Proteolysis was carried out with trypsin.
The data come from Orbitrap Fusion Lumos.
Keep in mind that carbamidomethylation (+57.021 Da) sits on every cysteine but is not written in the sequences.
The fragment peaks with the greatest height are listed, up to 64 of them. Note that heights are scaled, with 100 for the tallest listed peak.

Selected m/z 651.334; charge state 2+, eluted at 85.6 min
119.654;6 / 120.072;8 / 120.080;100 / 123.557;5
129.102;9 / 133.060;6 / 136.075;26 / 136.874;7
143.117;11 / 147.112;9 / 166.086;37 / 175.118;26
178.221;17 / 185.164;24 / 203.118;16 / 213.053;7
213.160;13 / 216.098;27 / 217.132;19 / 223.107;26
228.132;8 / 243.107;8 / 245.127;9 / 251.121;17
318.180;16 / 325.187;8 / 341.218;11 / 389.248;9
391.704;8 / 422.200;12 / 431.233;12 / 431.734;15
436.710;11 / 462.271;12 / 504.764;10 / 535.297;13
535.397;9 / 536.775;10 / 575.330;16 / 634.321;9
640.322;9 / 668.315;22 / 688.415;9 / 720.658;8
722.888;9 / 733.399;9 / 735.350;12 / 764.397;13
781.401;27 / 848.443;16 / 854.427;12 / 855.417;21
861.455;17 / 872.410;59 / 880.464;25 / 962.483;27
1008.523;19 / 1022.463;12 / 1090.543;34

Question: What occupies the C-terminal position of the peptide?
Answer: Phenylalanine, symbol F.

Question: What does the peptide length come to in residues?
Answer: The peptide has 12 residues.

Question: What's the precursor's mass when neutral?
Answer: With 1.00728 as the proton mass, (m/z − 1.00728) × 2 = 1300.653 Da.

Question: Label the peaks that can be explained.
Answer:
immonium F 120.080
y(1) 166.086
a(2) 217.132
y(2) 223.107
b(2) 245.127
int LVQ 341.218
y(4) 422.200
b(8)-H2O^2 431.734
b(9)^2 504.764
a(6) 640.322
b(6) 668.315
b(7) 781.401
b(8) 880.464
b(9) 1008.523

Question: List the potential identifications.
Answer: FPSAQHLVQAGF - near certain